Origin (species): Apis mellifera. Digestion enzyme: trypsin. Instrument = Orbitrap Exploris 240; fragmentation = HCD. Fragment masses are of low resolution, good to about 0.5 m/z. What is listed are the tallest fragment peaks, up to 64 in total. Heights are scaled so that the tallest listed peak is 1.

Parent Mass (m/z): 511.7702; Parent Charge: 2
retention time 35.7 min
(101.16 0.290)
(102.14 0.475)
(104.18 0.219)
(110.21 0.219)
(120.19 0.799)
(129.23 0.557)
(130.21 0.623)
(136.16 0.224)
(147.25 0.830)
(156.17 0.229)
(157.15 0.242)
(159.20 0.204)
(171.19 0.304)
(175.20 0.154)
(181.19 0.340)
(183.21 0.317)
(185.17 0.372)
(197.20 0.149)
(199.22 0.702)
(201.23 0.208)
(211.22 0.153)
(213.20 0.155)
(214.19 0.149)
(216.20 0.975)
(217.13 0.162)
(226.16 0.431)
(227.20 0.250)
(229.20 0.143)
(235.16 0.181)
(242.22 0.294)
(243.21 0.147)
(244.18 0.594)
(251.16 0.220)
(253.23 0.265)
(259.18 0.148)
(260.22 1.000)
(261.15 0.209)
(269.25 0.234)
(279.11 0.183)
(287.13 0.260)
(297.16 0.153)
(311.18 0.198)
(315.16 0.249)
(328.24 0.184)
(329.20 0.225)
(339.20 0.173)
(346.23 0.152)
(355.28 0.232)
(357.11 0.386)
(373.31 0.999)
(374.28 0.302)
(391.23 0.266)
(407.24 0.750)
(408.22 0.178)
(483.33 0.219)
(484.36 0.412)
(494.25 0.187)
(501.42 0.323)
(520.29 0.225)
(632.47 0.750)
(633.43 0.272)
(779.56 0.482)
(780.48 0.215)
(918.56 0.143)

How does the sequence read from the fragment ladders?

Precursor at m/z 511.7702 and 2+, hence neutral mass 1021.526 Da.

y series, C-terminal end first, starting from the mass of water plus a proton (19.018):
y1 147.25: +128.23 = K/Q
y2 260.22: +112.97 = L/I
y3 373.31: +113.09 = L/I
y4 501.42: +128.11 = K/Q
y5 632.47: +131.05 = M
y6 779.56: +147.09 = F
The whole peptide (MH+) lies 242.97 above the last y ion, matching possibly D + K/Q, or E + N, or G + W, or R + S

b-ion ladder, read starting at the N-terminus, from a single proton (1.007):
b2 244.18: +243.17 = possibly D + K/Q, or E + N, or G + W, or R + S
b3 391.23: +147.05 = F

Result: (243.17 Da)FM(K/Q)LL(K/Q), incomplete where a mass is shown. L = Leu or Ile.

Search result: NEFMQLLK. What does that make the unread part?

243.17 Da is NE, whose residues add up to 243.086.
Whole peptide: calculated 1021.527 Da, measured 1021.526.

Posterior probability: 0.99
Peak labels: 147.25 is y1, 260.22 is y2, 373.31 is y3, 501.42 is y4, 632.47 is y5, 779.56 is y6, 244.18 is b2, 391.23 is b3, 129.23 is y1-H2O, 242.22 is y2-H2O, 355.28 is y3-H2O, 226.16 is b2-H2O, 216.20 is a2, 494.25 is a4, 104.18 is M immonium, 120.19 is F immonium, 374.28 is y3+i, 633.43 is y5+i, 780.48 is y6+i